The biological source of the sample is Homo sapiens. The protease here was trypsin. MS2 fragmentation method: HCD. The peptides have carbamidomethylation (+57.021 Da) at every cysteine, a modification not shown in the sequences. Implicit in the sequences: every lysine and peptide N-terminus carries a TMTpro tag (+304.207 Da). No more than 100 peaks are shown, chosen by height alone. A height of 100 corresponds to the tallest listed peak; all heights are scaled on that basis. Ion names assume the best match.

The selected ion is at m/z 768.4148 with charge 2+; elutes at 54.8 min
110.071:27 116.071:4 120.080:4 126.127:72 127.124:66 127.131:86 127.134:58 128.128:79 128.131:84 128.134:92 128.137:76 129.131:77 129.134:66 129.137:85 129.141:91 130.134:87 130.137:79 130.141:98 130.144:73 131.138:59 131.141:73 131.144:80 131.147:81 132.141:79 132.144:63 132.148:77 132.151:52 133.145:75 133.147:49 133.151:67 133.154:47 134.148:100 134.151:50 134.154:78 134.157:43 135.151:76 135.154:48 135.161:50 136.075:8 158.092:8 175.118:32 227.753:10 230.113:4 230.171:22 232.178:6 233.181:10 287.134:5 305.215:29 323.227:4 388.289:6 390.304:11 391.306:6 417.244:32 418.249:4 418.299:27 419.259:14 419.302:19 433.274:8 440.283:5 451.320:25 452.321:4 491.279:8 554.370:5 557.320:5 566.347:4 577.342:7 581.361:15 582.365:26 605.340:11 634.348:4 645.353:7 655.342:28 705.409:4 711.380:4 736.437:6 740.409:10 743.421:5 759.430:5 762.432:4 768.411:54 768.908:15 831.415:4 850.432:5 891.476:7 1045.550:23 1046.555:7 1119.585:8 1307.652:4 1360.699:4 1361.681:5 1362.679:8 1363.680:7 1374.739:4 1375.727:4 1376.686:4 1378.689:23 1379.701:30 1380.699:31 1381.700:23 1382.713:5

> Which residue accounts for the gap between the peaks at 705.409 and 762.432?
The step is 57.023; glycine (G) has residue mass 57.021 and matches it.

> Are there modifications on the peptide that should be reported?
No, none.

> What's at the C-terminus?
Residue: arginine (R).

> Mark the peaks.
ion	m/z
y1	175.12
y3	417.24
y5	645.35
y7	831.42
y9	1045.55
b2	491.28
b4	705.41
b5	762.43
b6	891.48
b8	1119.59
y1-NH3	158.09
y2-NH3	287.13
p++	768.41
intact tag	305.22
tag reporter	126.13
tag reporter	127.12
tag reporter	127.13
tag reporter	127.13
tag reporter	128.13
tag reporter	128.13
tag reporter	128.13
tag reporter	128.14
tag reporter	129.13
tag reporter	129.13
tag reporter	129.14
tag reporter	129.14
tag reporter	130.13
tag reporter	130.14
tag reporter	130.14
tag reporter	130.14
tag reporter	131.14
tag reporter	131.14
tag reporter	131.14
tag reporter	131.15
tag reporter	132.14
tag reporter	132.14
tag reporter	132.15
tag reporter	132.15
tag reporter	133.15
tag reporter	133.15
tag reporter	133.15
tag reporter	133.15
tag reporter	134.15
tag reporter	134.15
tag reporter	134.15
tag reporter	134.16
tag reporter	135.15
tag reporter	135.15
tag reporter	135.16
y3 isotope	418.25
p++ isotope	768.91
y9 isotope	1046.56

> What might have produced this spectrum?
  ADTLGELDLER (99%)

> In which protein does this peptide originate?
Acyl-coenzyme A thioesterase 1 (ACOT1, Q86TX2), residues 54 to 64 (shared; other genes: 1).